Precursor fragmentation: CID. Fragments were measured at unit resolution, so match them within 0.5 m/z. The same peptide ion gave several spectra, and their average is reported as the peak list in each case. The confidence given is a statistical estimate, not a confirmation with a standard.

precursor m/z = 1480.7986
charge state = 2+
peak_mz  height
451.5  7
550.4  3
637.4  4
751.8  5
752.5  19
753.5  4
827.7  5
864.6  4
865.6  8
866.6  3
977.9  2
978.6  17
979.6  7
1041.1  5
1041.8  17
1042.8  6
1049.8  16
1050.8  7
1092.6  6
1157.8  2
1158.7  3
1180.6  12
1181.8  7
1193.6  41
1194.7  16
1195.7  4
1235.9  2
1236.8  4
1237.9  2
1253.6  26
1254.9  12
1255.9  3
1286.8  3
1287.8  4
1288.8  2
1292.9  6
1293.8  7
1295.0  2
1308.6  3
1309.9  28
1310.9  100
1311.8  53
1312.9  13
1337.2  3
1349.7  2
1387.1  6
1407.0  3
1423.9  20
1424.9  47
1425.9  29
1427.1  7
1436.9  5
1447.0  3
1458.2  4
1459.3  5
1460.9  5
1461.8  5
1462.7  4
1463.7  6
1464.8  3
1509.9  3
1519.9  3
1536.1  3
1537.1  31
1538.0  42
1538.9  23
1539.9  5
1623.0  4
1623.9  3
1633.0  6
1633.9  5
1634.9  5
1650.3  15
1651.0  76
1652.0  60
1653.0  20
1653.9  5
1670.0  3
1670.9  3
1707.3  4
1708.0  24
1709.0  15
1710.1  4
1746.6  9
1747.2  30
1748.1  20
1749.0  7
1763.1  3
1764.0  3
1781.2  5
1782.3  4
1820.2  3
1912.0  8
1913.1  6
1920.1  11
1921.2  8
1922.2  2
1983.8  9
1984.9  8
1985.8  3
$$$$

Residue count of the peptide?
Peptide length = 21 residues.

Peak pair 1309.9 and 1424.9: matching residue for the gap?
The residue mass of aspartate (D) is 115.0, which matches the gap of 115.0.

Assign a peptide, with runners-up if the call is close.
- (itraq8)-NAFDLLAMEDLIGPDTLNYVK(itraq8) [very strong, 99%]

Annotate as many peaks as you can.
y1 (451.5) | y2 (550.4) | b3 (637.4) | b4 (752.5) | b4 isotope (753.5) | y4 (827.7) | b5 (865.6) | b5 isotope (866.6) | b6 (978.6) | b6 isotope (979.6) | y6 (1041.8) | y6 isotope (1042.8) | b7 (1049.8) | b7 isotope (1050.8) | b8 (1180.6) | b8 isotope (1181.8) | y8-NH3 (1236.8) | y8-NH3 isotope (1237.9) | y9-NH3 (1293.8) | b9 (1309.9) | y9 (1310.9) | y9 isotope (1311.8) | y10 (1423.9) | b10 (1424.9) | b10 isotope (1425.9) | a11 (1509.9) | y11 (1537.1) | b11 (1538.0) | b11 isotope (1538.9) | a12 (1623.0) | b12-H2O (1633.0) | b12 (1651.0) | b13 (1708.0) | b13 isotope (1709.0) | y13-H2O (1763.1) | y13 (1781.2) | y13 isotope (1782.3) | y14 (1912.0) | y14 isotope (1913.1) | b15 (1920.1) | b15 isotope (1921.2)

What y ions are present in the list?
y1, y2, y4, y6, y9, y10, y11, y13 and y14.